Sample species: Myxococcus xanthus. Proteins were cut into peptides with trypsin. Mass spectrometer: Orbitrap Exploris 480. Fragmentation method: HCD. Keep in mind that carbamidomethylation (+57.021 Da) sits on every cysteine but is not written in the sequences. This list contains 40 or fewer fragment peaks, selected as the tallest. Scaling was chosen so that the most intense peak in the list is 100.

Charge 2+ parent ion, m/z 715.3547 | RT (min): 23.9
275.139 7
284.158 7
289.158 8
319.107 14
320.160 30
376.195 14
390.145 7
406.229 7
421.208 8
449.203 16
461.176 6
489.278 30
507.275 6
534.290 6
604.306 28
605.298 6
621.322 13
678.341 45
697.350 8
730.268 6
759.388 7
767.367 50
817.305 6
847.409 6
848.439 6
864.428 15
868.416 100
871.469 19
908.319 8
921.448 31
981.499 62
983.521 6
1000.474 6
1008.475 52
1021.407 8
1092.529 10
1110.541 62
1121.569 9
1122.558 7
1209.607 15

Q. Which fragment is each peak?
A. 376.20 is y3 +SNR, 489.28 is y4 +L, 604.31 is y5 +D, 767.37 is y6 +Y, 868.42 is y7 +T, 981.50 is y8 +L, 1110.54 is y9 +E, 1209.61 is y10 +V, 320.16 is b3 +GYV, 449.20 is b4 +E, 1092.53 is y9-H2O, 421.21 is a4

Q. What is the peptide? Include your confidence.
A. GYVELTYDLSNR - very high, 99%